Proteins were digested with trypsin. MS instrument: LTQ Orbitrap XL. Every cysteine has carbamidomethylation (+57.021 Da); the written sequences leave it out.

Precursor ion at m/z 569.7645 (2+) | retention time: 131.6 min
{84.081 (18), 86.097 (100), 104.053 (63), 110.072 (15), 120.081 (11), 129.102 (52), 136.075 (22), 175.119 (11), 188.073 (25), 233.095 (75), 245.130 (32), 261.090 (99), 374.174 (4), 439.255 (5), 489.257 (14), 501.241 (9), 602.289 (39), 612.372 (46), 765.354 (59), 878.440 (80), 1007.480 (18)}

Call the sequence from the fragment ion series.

Taking the precursor at m/z 569.7645 with its charge of 2+, we get a neutral mass of 1137.514 Da.

Here is the y series, read from the C-terminus and starting from water plus a proton (19.018):
y1 175.119: +156.101 = R
y3 501.241: +326.122 = tentatively Y + Y
y4 602.289: +101.048 = T
y5 765.354: +163.065 = Y
y6 878.440: +113.086 = L/I
y7 1007.480: +129.040 = E
Between the last y ion and the whole peptide (MH+): 131.04 = M

b series from the N-terminal end, starting value H+ (1.007):
b2 261.090: +260.083 = a gap that may be E + M (this step gives no order)
b3 374.174: +113.084 = L/I

Sequence with mass gaps: MELYT(326.122 Da)R. L stands for leucine or isoleucine, which have the same mass.

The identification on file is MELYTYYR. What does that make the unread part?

326.122 = YY (calculated 326.127)
The peptide's calculated mass is 1137.516 Da.

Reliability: 0.99
Fragment assignments: imm(L/I) = 86.10 | imm(M) = 104.05 | imm(Y) = 136.08 | y1 = 175.12 | a2 = 233.10 | b2 = 261.09 | b3 = 374.17 | y3 = 501.24 | y4 = 602.29 | y5 = 765.35 | y6 = 878.44 | y7 = 1007.48